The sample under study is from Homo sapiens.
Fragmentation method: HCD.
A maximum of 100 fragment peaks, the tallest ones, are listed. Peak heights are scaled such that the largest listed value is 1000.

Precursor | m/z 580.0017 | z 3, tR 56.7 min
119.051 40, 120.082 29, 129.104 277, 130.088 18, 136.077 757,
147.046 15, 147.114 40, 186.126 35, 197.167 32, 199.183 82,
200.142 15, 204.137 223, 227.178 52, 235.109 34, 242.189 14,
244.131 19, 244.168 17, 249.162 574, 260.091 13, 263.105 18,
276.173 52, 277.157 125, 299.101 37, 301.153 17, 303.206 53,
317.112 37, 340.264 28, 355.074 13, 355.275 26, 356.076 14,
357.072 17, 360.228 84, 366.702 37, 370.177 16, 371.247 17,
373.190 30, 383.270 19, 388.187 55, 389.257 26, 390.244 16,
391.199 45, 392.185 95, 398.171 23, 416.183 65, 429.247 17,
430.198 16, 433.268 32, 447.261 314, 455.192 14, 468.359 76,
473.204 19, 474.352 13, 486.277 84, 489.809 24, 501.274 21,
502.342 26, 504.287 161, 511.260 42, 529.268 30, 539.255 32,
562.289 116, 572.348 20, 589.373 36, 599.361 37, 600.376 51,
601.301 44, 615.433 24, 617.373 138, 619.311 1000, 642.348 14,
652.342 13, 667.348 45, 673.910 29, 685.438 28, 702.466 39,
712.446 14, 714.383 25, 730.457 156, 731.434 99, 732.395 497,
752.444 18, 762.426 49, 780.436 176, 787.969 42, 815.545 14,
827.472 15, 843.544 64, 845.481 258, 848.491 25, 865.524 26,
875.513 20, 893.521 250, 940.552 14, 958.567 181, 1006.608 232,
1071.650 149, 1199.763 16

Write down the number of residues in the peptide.
The peptide is 16 residues long.

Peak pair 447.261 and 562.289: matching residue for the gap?
It works out to 115.028, which fits aspartate (D) (residue mass 115.027).

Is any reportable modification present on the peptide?
No modification to report.

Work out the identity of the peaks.
y(1) +K	147.114
y(2) +G	204.137
y(3) +V	303.206
y(4) +G	360.228
y(5) +S	447.261
y(6) +D	562.289
y(7) +G	619.311
y(8) +I	732.395
y(8)^2+	366.702
y(9) +L	845.481
y(10) +L	958.567
y(11) +L	1071.650
y(12)^2+ +K	600.376
y(13)^2+ +F	673.910
y(14)^2+ +L	730.457
b(3) +DYL	392.185
b(4) +F	539.255
b(5) +K	667.348
b(6) +L	780.436
b(7) +L	893.521
b(8) +L	1006.608
y(1)-H2O	129.104
y(1)-NH3	130.088
y(2)-H2O	186.126
y(5)-H2O	429.247
y(7)-H2O	601.301
y(7)-H2O^2+	301.153
y(8)-H2O	714.383
y(9)-H2O	827.472
y(10)-H2O	940.552
b(6)-H2O	762.426
b(7)-H2O	875.513
a(4)	511.260
a(6)	752.444
a(7)	865.524
int LL-CO	199.183
int LL	227.178
int KL	242.189
int SGV	244.131
int YL-CO	249.162
int GDS	260.091
int FK	276.173
int YL	277.157
int GDSG	317.112
int LLL	340.264
int KLL	355.275
int LFK	389.257
int KLLL	468.359
int LFKL	502.342
imm. F	120.082
imm. Y	136.077

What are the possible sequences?
DYLFKLLLIGDSGVGK
Confidence in the match: 99%

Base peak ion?
The ion y(7) gives the peak at m/z 619.311; it corresponds to the last 7 residues (GDSGVGK), charge 1+.

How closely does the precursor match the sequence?
theoretical_mz=579.9977; error=+6.9 ppm.

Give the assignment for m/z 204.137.
The signal at m/z 204.137 corresponds to y(2), namely the last 2 residues (GK), charge 1+.